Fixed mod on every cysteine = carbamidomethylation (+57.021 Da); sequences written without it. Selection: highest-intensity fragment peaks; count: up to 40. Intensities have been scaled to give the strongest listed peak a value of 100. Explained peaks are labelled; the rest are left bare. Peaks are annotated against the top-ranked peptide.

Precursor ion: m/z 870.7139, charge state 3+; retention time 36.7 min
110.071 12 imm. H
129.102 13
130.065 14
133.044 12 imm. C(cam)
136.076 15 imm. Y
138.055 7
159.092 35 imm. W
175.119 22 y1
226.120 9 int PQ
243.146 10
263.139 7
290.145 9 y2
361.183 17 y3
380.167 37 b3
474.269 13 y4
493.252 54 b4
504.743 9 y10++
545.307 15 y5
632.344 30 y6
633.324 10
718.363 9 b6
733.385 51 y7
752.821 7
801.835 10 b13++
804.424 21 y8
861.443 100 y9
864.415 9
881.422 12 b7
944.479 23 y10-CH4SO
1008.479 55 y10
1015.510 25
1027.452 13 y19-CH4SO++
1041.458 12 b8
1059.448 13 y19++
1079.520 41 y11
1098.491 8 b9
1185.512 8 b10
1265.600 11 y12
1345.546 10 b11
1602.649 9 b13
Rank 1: NQHIPQYCGSCWAM(ox)GATSALADR
ID confidence: near certain
Formula: C108H164N34O36S3
Calculated mass: 2609.1210 Da
Matched intensity: 87%
Cleavages seen: 19 of 22
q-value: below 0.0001
Measured neutral mass: 2609.120 Da
Stretches of unproven order: N1-H3, P5-Q6

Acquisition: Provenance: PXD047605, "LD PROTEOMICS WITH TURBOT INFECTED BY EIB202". organism=Scophthalmus maximus. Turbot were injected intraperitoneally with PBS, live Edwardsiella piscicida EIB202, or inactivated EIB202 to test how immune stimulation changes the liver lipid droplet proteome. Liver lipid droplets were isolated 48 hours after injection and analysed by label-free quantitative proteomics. For digestion, trypsin was used. Instrument: Q Exactive HF; fragmentation: HCD.